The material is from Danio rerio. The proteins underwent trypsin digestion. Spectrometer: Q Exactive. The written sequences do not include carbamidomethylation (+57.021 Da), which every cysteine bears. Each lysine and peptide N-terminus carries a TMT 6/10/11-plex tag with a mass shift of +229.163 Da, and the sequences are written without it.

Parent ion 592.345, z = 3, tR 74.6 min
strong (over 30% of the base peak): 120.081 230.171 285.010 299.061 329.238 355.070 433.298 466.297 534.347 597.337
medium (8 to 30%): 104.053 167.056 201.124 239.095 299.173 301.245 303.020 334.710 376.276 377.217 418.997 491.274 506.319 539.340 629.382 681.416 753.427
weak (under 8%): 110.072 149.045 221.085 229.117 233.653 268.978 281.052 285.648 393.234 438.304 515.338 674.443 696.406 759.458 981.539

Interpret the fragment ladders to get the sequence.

The precursor ion (m/z 592.345, charge 3+) has a neutral mass of 1774.013 Da.

Starting from water plus a proton (19.018), the y series reads from the C-terminus:
y1 376.276: +357.258 = K(+229.16)
y2 433.298: +57.022 = G
y3 534.347: +101.049 = T
y4 681.416: +147.069 = F
Remaining mass between the last y ion and MH+: 1093.60 = a stretch of undetermined residues

The b series is read from the N-terminus and starts from a proton (1.007):
b1 329.238: +328.231 = V with the terminal +229.16
b2 466.297: +137.059 = H
b3 597.337: +131.040 = M
b4 696.406: +99.069 = V
b5 753.427: +57.021 = G
b7 981.539: +228.112 = a gap, perhaps D + L/I, or E + V, or M + P

Across the two ladders, b 981.539 to the complement of y 681.416: 113.07 = L/I

Combined: VHMVG{228.112}LFTGK. These steps give only the mass of each gap. L stands for leucine or isoleucine, which have the same mass.

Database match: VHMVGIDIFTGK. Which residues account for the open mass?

ID accounts for the 228.112 gap (calc. 228.111).
Its calculated mass is 1774.022 Da, and the precursor gives 1774.013.

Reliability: 99%
Ions assigned: Imm-M at 104.053, Imm-H at 110.072, Imm-F at 120.081, int ID-CO at 201.124, int ID at 229.117, cleaved tag at 230.171, b2^2+ at 233.653, b3^2+ at 299.173, a1 at 301.245, b1 at 329.238, y1 at 376.276, b5^2+ at 377.217, y2 at 433.298, a2 at 438.304, b2 at 466.297, b7^2+ at 491.274, y3 at 534.347, b3 at 597.337, y4 at 681.416, b4 at 696.406, b5 at 753.427, b7 at 981.539